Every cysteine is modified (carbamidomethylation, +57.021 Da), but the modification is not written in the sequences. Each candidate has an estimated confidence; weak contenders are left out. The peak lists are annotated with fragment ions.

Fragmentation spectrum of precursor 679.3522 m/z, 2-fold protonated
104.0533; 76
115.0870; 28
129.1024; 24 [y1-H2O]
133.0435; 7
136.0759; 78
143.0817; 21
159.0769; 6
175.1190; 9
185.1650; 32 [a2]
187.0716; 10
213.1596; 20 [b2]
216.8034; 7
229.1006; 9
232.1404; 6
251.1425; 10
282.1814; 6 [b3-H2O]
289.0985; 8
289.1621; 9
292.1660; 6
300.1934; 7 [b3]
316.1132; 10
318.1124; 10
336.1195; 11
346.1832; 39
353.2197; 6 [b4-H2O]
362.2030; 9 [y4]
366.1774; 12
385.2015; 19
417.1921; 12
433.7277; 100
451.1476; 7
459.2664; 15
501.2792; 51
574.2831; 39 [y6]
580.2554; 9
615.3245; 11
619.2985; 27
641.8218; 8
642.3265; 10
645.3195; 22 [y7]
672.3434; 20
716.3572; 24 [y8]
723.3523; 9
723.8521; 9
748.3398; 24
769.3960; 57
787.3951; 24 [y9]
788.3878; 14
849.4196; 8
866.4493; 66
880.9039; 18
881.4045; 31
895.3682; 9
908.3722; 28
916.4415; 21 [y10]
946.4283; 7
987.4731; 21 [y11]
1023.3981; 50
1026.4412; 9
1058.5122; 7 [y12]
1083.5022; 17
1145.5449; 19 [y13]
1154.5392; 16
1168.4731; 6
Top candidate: VLSAAEAAAPDGASK
Assignment confidence: very high, 99%
Also possible: none
Molecular formula: C57H96N16O22 | Calculated mass: 1356.6885 Da | Mass error: +1.0 ppm | Matched intensity: 21% | Bond coverage: 9 of 14 | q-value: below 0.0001 | Observed mass: 1356.690 Da
Probable co-eluting peptide: AAMGEEYKAGCPPGNPTAGR [z=3] - b2 143.08, y1 175.12, y2 232.14, y5 501.28, y6 615.32, y7 672.34, y8 769.40, y9 866.45, y11 1083.50, y12 1154.54, b11 1168.47

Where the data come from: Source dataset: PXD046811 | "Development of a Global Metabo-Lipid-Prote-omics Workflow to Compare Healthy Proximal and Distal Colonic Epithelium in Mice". Species: Mus musculus. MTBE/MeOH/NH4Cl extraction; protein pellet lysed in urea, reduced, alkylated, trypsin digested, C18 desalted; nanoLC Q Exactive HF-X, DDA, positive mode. Experimental condition: genotype: wild type; health: healthy. The proteins had been digested by trypsin. Precursors were fragmented using HCD; instrument: Q Exactive HF-X.